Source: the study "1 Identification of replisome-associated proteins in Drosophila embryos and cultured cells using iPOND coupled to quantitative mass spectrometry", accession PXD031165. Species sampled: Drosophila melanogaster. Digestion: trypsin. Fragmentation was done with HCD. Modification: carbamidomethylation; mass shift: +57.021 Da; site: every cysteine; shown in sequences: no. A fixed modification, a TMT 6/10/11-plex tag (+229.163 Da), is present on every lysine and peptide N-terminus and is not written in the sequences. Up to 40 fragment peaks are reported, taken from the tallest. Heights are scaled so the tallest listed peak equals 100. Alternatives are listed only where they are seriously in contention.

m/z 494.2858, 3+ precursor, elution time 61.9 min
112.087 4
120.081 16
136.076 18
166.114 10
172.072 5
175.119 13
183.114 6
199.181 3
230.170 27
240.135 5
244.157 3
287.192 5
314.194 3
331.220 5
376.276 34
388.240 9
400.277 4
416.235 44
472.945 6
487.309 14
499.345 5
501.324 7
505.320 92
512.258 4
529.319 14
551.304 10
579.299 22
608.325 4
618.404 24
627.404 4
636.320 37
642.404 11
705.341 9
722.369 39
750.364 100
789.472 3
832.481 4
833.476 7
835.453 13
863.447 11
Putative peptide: GEYGNLIEK, confident
Calculated monoisotopic mass: 1479.8339 Da; Precursor error: +1.1 ppm; Intensity explained: 78%; Bond coverage: 8 of 8; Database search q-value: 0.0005; Stretches of unproven order: none
Assigned peaks:
112.087 4 unassigned
120.081 16 unassigned
136.076 18 immonium Y
166.114 10 unassigned
172.072 5 internal-GN
175.119 13 unassigned
183.114 6 unassigned
199.181 3 unassigned
230.170 27 tag ion
240.135 5 unassigned
244.157 3 y2-H2O^2
287.192 5 b1
314.194 3 unassigned
331.220 5 unassigned
376.276 34 y1
388.240 9 a2
400.277 4 unassigned
416.235 44 b2
472.945 6 unassigned
487.309 14 y2-H2O
499.345 5 unassigned
501.324 7 unassigned
505.320 92 y2
512.258 4 unassigned
529.319 14 unassigned
551.304 10 a3
579.299 22 b3
608.325 4 a4
618.404 24 y3
627.404 4 unassigned
636.320 37 b4
642.404 11 unassigned
705.341 9 unassigned
722.369 39 a5
750.364 100 b5
789.472 3 unassigned
832.481 4 unassigned
833.476 7 unassigned
835.453 13 a6
863.447 11 b6